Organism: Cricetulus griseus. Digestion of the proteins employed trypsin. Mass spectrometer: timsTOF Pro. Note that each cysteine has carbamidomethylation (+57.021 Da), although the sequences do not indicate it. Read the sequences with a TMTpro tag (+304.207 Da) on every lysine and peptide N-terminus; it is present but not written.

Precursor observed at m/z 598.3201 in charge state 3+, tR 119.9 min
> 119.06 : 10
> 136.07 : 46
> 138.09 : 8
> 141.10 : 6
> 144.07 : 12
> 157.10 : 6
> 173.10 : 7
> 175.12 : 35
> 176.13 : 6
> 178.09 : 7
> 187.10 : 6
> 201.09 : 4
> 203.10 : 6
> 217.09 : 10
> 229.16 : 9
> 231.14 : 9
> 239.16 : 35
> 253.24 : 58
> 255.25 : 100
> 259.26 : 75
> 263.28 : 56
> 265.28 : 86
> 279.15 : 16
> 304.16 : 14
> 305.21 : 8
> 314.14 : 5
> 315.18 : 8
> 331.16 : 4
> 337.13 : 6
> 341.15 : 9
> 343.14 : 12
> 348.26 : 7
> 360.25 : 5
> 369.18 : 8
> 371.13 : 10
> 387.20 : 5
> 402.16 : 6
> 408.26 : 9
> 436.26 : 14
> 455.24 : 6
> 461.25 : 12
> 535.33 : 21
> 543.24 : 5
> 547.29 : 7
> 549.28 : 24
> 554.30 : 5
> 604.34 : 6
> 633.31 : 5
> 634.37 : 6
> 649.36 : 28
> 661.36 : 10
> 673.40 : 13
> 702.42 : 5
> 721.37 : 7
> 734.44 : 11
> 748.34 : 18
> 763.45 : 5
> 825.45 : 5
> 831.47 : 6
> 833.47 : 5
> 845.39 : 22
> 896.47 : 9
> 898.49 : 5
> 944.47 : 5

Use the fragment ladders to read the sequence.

The precursor m/z of 598.3201 at charge 3+ translates to a neutral mass of 1791.938 Da.

y series read C-terminus first; origin at water plus a proton (19.018):
y1 175.12: +156.10 = R
y2 304.16: +129.04 = E
y 633.31: +329.15 = a gap, left open
y 748.34: +115.03 = D
y 845.39: +97.05 = P
y 944.47: +99.08 = V
From the last y ion up to MH+: 848.48 = a gap, left open

Reading the b ions from the N-terminus, with a proton (1.007) as the start:
b1 436.26: +435.25 = M with the terminal +304.21
b2 535.33: +99.07 = V
b3 649.36: +114.03 = N

b 649.36 plus y 944.47 differs from the neutral mass plus two protons by 200.12 = maybe L/I + S, or T + V; order not shown

Reading, N- to C-terminus: MVN<gap 200.12>VPD<gap 329.15>ER (unresolved stretches are given as masses).

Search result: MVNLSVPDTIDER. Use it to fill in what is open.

Gap 200.12 -> LS (200.116)
Gap 329.15 -> TID (329.159)
Total: 1791.936 Da calculated, 1791.938 Da from the precursor.

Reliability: 99%
Peak assignments:
y1	175.12
y2	304.16
y5	633.31
y6	748.34
y7	845.39
y8	944.47
b1	436.26
b2	535.33
b3	649.36
y3-17	402.16
b5-18	831.47
a1	408.26